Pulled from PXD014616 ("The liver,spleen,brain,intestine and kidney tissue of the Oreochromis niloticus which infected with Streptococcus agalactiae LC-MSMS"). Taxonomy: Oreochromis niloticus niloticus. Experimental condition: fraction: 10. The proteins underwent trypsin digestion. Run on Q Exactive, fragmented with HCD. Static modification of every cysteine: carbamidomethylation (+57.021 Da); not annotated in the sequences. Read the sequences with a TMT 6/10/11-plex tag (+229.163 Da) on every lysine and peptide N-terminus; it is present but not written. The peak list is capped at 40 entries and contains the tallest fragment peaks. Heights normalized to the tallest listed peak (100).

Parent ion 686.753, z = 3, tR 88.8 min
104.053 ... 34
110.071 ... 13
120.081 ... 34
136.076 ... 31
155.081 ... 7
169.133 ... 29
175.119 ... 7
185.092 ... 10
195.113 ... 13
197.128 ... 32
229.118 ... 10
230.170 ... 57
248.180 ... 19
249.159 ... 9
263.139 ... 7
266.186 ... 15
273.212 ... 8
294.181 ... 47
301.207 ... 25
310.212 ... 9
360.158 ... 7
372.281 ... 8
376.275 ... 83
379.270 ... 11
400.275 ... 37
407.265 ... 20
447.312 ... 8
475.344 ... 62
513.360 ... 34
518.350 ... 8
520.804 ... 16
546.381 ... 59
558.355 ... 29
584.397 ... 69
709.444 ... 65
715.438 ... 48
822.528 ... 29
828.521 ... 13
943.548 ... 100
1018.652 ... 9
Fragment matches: y1 +K = 376.28, y2 +V = 475.34, y3 +A = 546.38, y4 +Y = 709.44, y5 +I = 822.53, y7 +PV = 1018.65, y8^2 +P = 558.36, b1 +A = 301.21, b2 +V = 400.28, b3 +L = 513.36, b4 +A = 584.40, b5 +M = 715.44, b6 +L = 828.52, b7 +D = 943.55, a1 = 273.21, a2 = 372.28, int(PV-CO) = 169.13, int(PP) = 195.11, int(PV) = 197.13, int(LD) = 229.12, int(PPV) = 294.18, int(PVI) = 310.21, int(MLD) = 360.16, int(PPVI) = 407.27, Imm-M = 104.05, Imm-Y = 136.08, intact tag = 230.17
Peptide candidates:
#1 AVLAMLDPPVIYAVK, 0.99
Modified residues: only the fixed ones | Calculated monoisotopic mass: 2057.2365 Da | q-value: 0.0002 | Protein: Annexin (anxa13, A0A669D3E7) | Location: 79-93 | Neutral mass: 2057.237 Da | Residues whose order the peaks leave open: P9-V10